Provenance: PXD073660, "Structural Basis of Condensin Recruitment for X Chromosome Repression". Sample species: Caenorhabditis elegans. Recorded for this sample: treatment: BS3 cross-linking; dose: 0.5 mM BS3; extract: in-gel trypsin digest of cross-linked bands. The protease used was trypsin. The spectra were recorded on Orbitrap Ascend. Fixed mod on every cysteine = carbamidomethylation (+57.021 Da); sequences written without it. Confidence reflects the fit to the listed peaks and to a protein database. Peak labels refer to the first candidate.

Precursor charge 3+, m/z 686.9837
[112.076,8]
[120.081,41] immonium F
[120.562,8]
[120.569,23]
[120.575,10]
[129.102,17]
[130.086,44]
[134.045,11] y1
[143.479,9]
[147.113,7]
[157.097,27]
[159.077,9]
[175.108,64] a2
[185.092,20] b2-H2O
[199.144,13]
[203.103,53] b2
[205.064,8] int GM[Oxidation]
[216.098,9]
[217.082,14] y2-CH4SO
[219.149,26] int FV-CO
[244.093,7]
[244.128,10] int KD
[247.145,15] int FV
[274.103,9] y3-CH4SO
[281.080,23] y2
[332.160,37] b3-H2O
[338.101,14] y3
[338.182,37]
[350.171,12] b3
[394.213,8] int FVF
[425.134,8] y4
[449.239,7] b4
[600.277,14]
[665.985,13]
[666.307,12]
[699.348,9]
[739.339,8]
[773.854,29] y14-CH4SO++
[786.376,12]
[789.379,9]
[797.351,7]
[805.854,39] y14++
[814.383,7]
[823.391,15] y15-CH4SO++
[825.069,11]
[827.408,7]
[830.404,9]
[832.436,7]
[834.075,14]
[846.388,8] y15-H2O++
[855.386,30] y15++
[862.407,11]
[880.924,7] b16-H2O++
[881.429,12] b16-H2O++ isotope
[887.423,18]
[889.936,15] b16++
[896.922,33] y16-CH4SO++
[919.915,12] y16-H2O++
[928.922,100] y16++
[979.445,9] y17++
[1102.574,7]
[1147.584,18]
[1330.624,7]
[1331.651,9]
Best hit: TTFVFLDHLKDTDTSGM[Oxidation]D [0.90]
Elemental formula: C89H135N21O33S
Theoretical neutral mass: 2057.9252 Da
Bond coverage: 8 of 17
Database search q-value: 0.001
Organism: Caenorhabditis elegans
Precursor neutral mass: 2057.929 Da
Peptide ends: one end was not made by the enzyme